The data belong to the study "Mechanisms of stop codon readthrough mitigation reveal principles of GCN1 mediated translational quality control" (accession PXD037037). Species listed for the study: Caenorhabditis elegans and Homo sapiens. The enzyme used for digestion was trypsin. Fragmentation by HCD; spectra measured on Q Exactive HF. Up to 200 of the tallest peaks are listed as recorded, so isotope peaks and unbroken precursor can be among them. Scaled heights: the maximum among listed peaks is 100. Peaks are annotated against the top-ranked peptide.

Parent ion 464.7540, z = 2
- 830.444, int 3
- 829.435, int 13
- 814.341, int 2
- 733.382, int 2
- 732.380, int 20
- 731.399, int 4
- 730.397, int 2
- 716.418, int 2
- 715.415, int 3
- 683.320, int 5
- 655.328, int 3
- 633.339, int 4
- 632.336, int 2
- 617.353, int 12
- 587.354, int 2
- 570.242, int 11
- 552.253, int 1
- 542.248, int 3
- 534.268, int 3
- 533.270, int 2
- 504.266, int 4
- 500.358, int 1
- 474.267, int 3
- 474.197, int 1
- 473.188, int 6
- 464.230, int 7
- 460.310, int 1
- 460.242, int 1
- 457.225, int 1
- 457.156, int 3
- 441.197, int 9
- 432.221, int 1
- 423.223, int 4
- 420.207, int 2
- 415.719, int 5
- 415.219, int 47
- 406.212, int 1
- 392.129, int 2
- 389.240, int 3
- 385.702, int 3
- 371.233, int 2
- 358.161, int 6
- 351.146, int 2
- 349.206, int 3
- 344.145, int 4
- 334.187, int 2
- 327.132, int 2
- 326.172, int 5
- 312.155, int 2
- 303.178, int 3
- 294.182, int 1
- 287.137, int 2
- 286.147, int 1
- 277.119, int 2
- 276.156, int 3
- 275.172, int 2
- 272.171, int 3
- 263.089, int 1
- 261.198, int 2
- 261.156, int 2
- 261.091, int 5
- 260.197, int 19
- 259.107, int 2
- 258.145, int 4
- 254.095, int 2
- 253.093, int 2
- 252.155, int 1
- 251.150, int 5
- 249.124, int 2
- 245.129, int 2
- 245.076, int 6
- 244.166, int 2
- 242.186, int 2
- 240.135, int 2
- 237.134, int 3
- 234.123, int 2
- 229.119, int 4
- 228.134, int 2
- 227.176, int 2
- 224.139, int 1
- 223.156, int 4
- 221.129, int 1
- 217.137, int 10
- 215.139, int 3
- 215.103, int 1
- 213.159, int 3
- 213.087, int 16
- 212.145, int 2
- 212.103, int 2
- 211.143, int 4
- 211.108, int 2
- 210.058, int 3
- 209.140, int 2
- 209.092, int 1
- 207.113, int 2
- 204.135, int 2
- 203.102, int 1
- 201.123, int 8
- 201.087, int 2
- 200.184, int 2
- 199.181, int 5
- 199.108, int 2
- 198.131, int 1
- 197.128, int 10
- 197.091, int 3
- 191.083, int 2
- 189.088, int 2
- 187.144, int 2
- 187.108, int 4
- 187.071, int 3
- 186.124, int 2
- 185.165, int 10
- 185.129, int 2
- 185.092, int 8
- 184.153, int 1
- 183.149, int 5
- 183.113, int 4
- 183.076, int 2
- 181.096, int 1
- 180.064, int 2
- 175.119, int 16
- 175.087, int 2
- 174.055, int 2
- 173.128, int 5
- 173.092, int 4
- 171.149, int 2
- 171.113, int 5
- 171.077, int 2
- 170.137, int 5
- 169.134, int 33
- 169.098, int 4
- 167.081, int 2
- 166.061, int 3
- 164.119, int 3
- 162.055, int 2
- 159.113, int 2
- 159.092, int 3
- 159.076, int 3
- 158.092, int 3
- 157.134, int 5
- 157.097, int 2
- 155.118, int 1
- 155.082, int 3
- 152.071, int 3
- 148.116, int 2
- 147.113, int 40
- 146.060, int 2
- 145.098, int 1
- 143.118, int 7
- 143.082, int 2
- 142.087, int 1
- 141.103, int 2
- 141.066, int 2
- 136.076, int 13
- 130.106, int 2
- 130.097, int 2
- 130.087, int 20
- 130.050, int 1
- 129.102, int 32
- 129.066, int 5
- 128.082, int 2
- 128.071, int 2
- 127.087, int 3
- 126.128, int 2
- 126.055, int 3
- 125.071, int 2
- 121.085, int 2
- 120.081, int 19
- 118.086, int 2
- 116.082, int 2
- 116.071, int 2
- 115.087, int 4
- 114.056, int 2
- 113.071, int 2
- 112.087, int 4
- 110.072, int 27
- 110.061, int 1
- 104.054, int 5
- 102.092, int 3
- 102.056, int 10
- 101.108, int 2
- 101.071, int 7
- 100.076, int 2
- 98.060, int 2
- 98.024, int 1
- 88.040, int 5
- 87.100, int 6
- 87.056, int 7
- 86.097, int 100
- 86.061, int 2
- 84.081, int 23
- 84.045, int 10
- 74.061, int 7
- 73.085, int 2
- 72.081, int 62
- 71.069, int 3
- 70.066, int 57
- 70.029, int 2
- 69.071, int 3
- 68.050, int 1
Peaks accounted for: 70.066: imm. P, 71.069: imm. P 13C, 72.081: imm. V, 73.085: imm. V 13C, 84.045: imm. E-H2O, 84.081: imm. K-NH3, 86.097: imm. L/I, 87.100: imm. L/I 13C, 88.040: imm. D, 101.108: imm. K, 102.056: imm. E, 129.102: y1-H2O, 130.087: y1-NH3, 147.113: y1, 148.116: y1 13C, 169.134: a2, 170.137: a2 13C, 185.092: internal-PD-CO, 197.128: b2, 198.131: b2 13C, 201.123: internal-DL-CO, 213.087: internal-PD, 229.119: internal-DL, 242.186: y2-H2O, 245.076: internal-DE, 260.197: y2, 261.198: y2 13C, 312.155: b3, 326.172: internal-PDL, 344.145: internal-DLD, 358.161: internal-LDE, 371.233: y3-H2O, 389.240: y3, 406.212: y7-H2O++, 415.219: y7++, 415.719: y7++ 13C, 441.197: internal-PDLD, 473.188: internal-DLDE, 504.266: y4, 570.242: internal-PDLDE, 617.353: y5, 732.380: y6, 733.382: y6 13C, 829.435: y7, 830.444: y7 13C
Peptide call: VPDLDEIK, 99%
Monoisotopic mass: 927.4913 Da
Precursor error: +2.3 ppm
Matched intensity: 58%
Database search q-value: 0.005
Species: Caenorhabditis elegans